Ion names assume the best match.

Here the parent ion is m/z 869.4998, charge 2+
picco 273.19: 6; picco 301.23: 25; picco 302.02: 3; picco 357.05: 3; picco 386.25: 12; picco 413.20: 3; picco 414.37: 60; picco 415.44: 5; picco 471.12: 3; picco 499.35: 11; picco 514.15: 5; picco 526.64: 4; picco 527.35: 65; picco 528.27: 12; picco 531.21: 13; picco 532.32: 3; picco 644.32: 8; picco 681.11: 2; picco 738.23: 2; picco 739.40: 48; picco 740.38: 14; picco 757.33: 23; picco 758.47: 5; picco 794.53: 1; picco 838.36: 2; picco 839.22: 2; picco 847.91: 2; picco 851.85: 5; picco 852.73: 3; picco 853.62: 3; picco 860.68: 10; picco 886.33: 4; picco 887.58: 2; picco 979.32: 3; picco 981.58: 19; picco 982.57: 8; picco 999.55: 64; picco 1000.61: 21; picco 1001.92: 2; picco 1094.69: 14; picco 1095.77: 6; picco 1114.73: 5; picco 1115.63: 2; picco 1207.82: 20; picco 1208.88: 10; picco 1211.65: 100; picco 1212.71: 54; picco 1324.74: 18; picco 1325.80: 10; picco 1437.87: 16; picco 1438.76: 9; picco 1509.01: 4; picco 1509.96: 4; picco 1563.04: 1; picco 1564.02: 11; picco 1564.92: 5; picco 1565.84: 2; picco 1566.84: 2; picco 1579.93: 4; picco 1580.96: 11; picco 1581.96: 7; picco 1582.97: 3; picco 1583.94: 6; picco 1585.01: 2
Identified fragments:
1211.65 → y11
527.35 → b3
999.55 → y9
414.37 → b2
1212.71 → y11+i
739.40 → b5
301.23 → b1
757.33 → y7
1000.61 → y9+i
1207.82 → b9
981.58 → b7
1324.74 → y12
1437.87 → y13
1094.69 → b8
531.21 → y5
528.27 → b3+i
386.25 → a2
1564.02 → b13
499.35 → a3
1325.80 → y12+i
1208.88 → b9+i
860.68 → parent-H2O^2
1438.76 → y13+i
644.32 → y6
1095.77 → b8+i
1564.92 → b13+i
514.15 → y5-NH3
415.44 → b2+i
758.47 → y7+i
1114.73 → y10
532.32 → y5+i
1115.63 → y10+i
ID: (tmt)-ALLPDLEILPSGDR
Confidence: high
Not ruled out: none found
Modifications: a TMT 6/10/11-plex tag on the N-terminus
Elemental formula: C75[13C]4H133N18[15N]O24
Theoretical neutral mass: 1736.9875 Da
Share of listed intensity explained: 85%
Bond coverage: 9 of 13
Protein: Multidrug resistance-associated protein 1 (ABCC1, P33527)
Specificity: one end was not made by the enzyme

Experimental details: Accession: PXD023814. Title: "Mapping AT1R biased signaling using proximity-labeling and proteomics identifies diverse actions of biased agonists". Organism: Homo sapiens. Sample conditions: material: cells (streptavidin-enriched proximity-labeled proteins); genotype: doxycycline-inducible AT1R-APEX overexpression; extract: biotin-streptavidin enrichment; method: TMT multiplexed labeling, Orbitrap. Digestion: trypsin. The experiment used CID for fragmentation. Fragment tolerance: 0.5 m/z.